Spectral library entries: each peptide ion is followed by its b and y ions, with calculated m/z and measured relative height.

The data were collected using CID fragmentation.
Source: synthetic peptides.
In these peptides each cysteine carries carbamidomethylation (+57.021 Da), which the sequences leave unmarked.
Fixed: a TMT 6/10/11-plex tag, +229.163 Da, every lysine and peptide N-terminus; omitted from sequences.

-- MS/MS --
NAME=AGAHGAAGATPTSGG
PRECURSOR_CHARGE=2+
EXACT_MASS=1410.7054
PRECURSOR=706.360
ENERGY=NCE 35
|ProductMz|abundance|annotation|
|-----|-----|-----|
|220.093|20|y3|
|301.207|20|b1|
|321.140|30|y4|
|358.229|30|b2|
|383.214|40|b7(2+)|
|411.725|30|b8(2+)|
|418.193|819|y5|
|429.266|60|b3|
|447.243|110|b9(2+)|
|492.231|10|y12(2+)|
|497.767|160|b10(2+)|
|519.241|240|y6|
|546.293|100|b11(2+)|
|556.260|60|y14(2+)|
|566.325|100|b4|
|596.817|120|b12(2+)|
|623.346|60|b5|
|640.333|210|b13(2+)|
|647.299|130|y8|
|668.844|220|b14(2+)|
|694.383|120|b6|
|718.337|30|y9|
|765.421|150|b7|
|789.374|10|y10|
|822.442|40|b8|
|846.395|50|y11|
|893.479|250|b9|
|983.454|30|y12|
|994.527|999|b10|
|1054.491|40|y13|
|1091.579|20|b11|
|1111.513|40|y14|

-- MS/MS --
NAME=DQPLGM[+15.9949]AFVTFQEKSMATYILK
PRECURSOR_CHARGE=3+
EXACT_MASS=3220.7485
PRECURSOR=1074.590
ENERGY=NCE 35
|ProductMz|abundance|annotation|
|-----|-----|-----|
|345.197|666|b1|
|376.276|666|y1|
|473.256|666|b2|
|489.360|333|y2|
|756.965|666|y9(2+)|
|765.507|333|y4|
|866.555|333|y5|
|885.515|333|y11(2+)|
|937.592|666|y6|
|958.487|333|b7|
|1009.573|999|y13(2+)|
|1034.053|666|b14(2+)|
|1132.642|666|y15(2+)|
|1155.665|333|y8|
|1168.160|333|y16(2+)|
|1178.608|333|b17(2+)|
|1270.189|333|y18(2+)|
|1367.205|333|b20(2+)|
|1375.257|999|y20(2+)|
|1423.747|666|b21(2+)|

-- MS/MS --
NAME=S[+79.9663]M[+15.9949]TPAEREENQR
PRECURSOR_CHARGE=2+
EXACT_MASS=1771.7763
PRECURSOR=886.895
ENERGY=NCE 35
|ProductMz|abundance|annotation|
|-----|-----|-----|
|303.178|200|y2|
|397.169|90|b1|
|416.207|70|y6(2+)|
|417.220|929|y3|
|480.728|30|y7(2+)|
|516.247|70|y8(2+)|
|544.204|50|b2|
|546.263|999|y4|
|564.773|270|y9(2+)|
|614.268|20|b8(2+)|
|615.297|90|y10(2+)|
|645.252|80|b3|
|675.306|350|y5|
|688.815|480|y11(2+)|
|735.810|90|b10(2+)|
|742.304|160|b4|
|799.840|150|b11(2+)|
|813.342|599|b5|
|831.407|699|y6|
|942.384|350|b6|
|960.449|70|y7|
|1031.486|90|y8|
|1098.485|100|b7|
|1128.539|899|y9|
|1227.528|130|b8|
|1229.587|120|y10|
|1356.570|150|b9|
|1376.622|90|y11|
|1470.613|20|b10|
|1598.672|80|b11|